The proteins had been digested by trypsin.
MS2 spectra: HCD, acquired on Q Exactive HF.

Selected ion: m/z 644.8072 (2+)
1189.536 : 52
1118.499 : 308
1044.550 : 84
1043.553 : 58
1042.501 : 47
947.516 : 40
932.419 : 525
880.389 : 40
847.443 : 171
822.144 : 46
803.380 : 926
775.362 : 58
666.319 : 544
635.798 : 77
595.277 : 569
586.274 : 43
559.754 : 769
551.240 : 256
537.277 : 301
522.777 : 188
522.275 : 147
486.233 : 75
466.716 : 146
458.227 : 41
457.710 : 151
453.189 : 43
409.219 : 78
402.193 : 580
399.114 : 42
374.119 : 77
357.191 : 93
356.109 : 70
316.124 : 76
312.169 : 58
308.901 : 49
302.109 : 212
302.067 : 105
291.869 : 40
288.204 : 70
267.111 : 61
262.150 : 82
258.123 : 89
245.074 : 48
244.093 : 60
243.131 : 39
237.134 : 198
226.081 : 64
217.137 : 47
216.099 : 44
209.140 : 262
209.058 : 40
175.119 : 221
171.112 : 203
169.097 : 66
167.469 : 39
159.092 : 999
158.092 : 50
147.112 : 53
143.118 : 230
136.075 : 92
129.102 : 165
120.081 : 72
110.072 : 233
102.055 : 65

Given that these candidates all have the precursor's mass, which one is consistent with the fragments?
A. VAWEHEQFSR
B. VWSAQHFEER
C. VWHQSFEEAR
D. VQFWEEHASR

A: VAWEHEQFSR.

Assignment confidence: 0.99
Annotated peaks:
102.06 → imm. E
110.07 → imm. H
120.08 → imm. F
143.12 → a2
158.09 → y1-17
159.09 → imm. W
171.11 → b2
175.12 → y1
258.12 → AW internal
262.15 → y2
267.11 → EH internal
357.19 → b3
402.19 → y6^2
409.22 → y3
453.19 → WEH internal
457.71 → y7-18^2
466.72 → y7^2
486.23 → b4
537.28 → y4
551.24 → y8-17^2
559.75 → y8^2
595.28 → y9^2
635.80 → precursor-18^2
666.32 → y5
803.38 → y6
880.39 → b7
932.42 → y7
1118.50 → y8
1189.54 → y9